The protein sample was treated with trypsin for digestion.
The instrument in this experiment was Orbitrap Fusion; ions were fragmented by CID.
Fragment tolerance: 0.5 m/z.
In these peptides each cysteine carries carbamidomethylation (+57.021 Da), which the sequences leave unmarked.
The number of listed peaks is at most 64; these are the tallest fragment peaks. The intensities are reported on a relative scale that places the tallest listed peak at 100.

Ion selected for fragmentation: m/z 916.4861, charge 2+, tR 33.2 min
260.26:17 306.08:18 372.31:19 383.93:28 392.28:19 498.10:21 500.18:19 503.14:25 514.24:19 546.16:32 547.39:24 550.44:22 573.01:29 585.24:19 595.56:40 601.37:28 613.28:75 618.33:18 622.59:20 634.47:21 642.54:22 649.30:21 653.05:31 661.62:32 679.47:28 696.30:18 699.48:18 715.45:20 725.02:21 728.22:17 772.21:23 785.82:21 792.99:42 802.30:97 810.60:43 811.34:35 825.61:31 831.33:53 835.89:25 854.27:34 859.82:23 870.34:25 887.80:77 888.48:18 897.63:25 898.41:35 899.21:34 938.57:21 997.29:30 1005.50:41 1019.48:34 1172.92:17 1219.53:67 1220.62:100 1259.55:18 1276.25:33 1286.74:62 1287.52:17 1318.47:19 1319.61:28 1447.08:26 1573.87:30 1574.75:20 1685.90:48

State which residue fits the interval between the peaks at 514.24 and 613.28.
With a residue mass of 99.07, valine (V) matches the gap of 99.04.

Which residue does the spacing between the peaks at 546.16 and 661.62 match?
Taking the difference yields 115.46, in agreement with aspartate (D), residue mass 115.03.

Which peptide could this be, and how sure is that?
1. ITGNKVTITQDDNGDIK (98%)

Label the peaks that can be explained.
260.26 [y2], 503.14 [y9^2], 514.24 [b5], 546.16 [y5], 613.28 [b6], 661.62 [y6], 696.30 [b7-H2O], 1005.50 [y9], 1219.53 [y11], 1286.74 [b12], 1318.47 [y12], 1685.90 [b16]